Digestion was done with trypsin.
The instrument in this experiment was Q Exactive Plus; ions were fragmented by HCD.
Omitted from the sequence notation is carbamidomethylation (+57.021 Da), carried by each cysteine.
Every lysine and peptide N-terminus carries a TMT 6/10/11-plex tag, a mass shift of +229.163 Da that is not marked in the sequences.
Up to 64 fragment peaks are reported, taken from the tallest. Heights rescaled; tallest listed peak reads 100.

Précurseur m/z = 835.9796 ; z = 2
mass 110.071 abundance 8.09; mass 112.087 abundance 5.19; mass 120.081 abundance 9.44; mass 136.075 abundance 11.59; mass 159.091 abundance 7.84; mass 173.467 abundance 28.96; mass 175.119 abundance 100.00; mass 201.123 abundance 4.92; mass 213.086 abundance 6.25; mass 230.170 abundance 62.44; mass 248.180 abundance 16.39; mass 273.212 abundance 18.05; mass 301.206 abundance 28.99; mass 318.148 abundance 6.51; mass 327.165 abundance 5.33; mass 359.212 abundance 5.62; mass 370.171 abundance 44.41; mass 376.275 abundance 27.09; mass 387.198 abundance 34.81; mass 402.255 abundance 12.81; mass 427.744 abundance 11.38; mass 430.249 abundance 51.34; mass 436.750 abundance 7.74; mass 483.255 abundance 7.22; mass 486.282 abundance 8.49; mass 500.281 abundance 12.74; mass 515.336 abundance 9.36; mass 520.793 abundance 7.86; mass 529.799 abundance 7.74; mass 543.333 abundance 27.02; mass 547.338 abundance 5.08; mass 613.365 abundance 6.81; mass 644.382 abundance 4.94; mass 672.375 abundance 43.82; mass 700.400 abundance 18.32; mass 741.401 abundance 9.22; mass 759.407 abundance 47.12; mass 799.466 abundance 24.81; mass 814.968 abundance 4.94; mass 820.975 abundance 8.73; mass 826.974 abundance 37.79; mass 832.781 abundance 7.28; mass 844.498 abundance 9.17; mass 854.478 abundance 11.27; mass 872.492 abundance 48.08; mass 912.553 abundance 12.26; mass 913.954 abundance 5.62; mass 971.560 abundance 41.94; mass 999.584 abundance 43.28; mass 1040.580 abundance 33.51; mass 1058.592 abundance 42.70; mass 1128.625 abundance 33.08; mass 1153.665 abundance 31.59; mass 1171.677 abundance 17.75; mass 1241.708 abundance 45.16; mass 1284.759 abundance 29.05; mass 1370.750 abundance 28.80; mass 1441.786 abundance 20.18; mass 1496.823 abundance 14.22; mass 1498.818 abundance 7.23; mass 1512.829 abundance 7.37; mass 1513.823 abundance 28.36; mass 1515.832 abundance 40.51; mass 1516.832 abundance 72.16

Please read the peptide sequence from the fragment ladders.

A neutral mass of 1669.945 Da follows from the precursor at m/z 835.9796 with charge 2+.

The y ladder begins at 19.018 (water plus a proton) and is read from the C-terminus:
y1 175.119: +156.101 = R
y3 387.198: +212.079 = tentatively D + P, order unknown
y4 500.281: +113.083 = L/I
y5 613.365: +113.084 = L/I
y6 700.400: +87.035 = S
y7 799.466: +99.066 = V
y8 912.553: +113.087 = L/I
y9 999.584: +87.031 = S
y10 1128.625: +129.041 = E
y11 1241.708: +113.083 = L/I
y12 1370.750: +129.042 = E
Delta mass, final y ion to intact peptide (MH+): 300.20 = A with the terminal +229.16

b series, read from the N-terminus, starting from a proton (1.007):
b1 301.206: +300.199 = A with the terminal +229.16
b2 430.249: +129.043 = E
b3 543.333: +113.084 = L/I
b4 672.375: +129.042 = E
b5 759.407: +87.032 = S
b6 872.492: +113.085 = L/I
b7 971.560: +99.068 = V
b8 1058.592: +87.032 = S
b9 1171.677: +113.085 = L/I
b10 1284.759: +113.082 = L/I
MH+ minus water minus the last b ion: 368.18 = an unresolved gap

So far the sequence reads AELESLVSLL<gap 212.079>R, with masses in place of the unread parts. Leu and Ile weigh the same, so both are written L.

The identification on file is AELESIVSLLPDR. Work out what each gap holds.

PD weighs 212.080, for the gap of 212.079.
Total: 1669.945 Da calculated, 1669.945 Da from the precursor.

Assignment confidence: confident, 99%
Peak identities:
  175.119 y1 +R
  387.198 y3 +PD
  500.281 y4 +L
  613.365 y5 +L
  700.400 y6 +S
  799.466 y7 +V
  912.553 y8 +I
  999.584 y9 +S
  1128.625 y10 +E
  1241.708 y11 +L
  1370.750 y12 +E
  301.206 b1 +A
  430.249 b2 +E
  543.333 b3 +L
  672.375 b4 +E
  759.407 b5 +S
  872.492 b6 +I
  971.560 b7 +V
  1058.592 b8 +S
  1171.677 b9 +L
  1284.759 b10 +L
  370.171 y3-NH3
  483.255 y4-NH3
  741.401 b5-H2O
  854.478 b6-H2O
  1040.580 b8-H2O
  1153.665 b9-H2O
  273.212 a1
  402.255 a2
  515.336 a3
  644.382 a4
  844.498 a6
  826.974 prec-H2O++
  201.123 internal SI
  213.086 internal PD
  112.087 immonium R-NH3
  230.170 tag ion